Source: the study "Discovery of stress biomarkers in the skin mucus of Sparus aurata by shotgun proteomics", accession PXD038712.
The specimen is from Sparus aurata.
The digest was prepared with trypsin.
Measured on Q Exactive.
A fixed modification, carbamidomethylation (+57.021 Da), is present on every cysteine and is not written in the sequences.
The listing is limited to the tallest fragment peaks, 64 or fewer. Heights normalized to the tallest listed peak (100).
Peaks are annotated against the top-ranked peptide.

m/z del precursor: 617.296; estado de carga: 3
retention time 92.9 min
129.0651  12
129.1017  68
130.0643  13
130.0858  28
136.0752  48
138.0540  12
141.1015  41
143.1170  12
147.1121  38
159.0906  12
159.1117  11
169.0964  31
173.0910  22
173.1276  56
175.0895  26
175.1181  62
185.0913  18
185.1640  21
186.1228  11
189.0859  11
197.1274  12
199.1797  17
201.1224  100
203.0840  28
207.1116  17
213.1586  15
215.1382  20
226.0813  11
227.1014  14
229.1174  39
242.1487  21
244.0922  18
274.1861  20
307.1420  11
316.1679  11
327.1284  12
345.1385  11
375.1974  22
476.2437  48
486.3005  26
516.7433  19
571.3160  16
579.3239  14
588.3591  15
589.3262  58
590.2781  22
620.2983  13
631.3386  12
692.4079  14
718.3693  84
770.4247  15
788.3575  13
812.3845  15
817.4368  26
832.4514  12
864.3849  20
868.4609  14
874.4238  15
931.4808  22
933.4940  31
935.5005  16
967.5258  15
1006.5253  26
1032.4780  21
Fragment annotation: 718.3693 = y6 | 175.1181 = y1 | 589.3262 = y5 | 476.2437 = y4 | 203.0840 = b2 | 175.0895 = a2 | 817.4368 = y7 | 375.1974 = y3 | 931.4808 = y8 | 571.3160 = y5-H2O | 788.3575 = b7 | 327.1284 = int QTD-H2O | 316.1679 = b3 | 345.1385 = int QTD
Interpretation: AMLQTDQMNVELTAER, probability 0.99
Modifications: none | Theoretical neutral mass: 1848.8710 Da | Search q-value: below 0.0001 | From protein: Myosin-9 (MYH9, A0A671YF98) | Protein's organism: Sparus aurata | Precursor neutral mass: 1848.866 Da | Order not shown by the fragments: A1-M2, Q4-Q7, A14-E15